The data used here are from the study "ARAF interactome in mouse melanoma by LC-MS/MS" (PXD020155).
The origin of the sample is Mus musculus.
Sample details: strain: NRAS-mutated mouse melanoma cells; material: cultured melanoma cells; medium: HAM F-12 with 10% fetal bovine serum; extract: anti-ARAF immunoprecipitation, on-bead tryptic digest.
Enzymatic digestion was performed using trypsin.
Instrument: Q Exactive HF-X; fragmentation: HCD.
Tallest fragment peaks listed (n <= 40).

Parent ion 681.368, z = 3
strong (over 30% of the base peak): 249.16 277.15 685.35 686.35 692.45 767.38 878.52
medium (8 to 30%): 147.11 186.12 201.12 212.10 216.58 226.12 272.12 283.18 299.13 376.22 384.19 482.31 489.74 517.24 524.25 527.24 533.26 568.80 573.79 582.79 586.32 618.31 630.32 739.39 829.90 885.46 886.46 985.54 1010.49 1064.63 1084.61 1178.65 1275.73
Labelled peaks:
y(4) 482.31
y(6) 692.45
y(7) 878.52
y(9) 1064.63
y(11) 1275.73
b(5) 517.24
b(6) 630.32
b(7) 767.38
b(7)^2+ 384.19
b(9)^2+ 489.74
b(10)^2+ 533.26
b(11)^2+ 582.79
b(10)-H2O^2+ 524.25
b(11)-H2O^2+ 573.79
a(7) 739.39
int(PN) 212.10
int(PNS) 299.13
Candidate: SRGSELHPNSVWPLPLPR [confident]
Calculated mass: 2041.0857 Da | Intensity explained: 50% | Bond coverage: 8 of 17 | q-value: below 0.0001 | From protein: General transcription factor II-I repeat domain-containing protein 1 (Gtf2ird1, Q9JI57) | Position in protein: 1053-1070 | Species: Mus musculus | Neutral mass: 2041.082 Da | Stretches of unproven order: S1-E5, P8-N9, P13-L14, P15-R18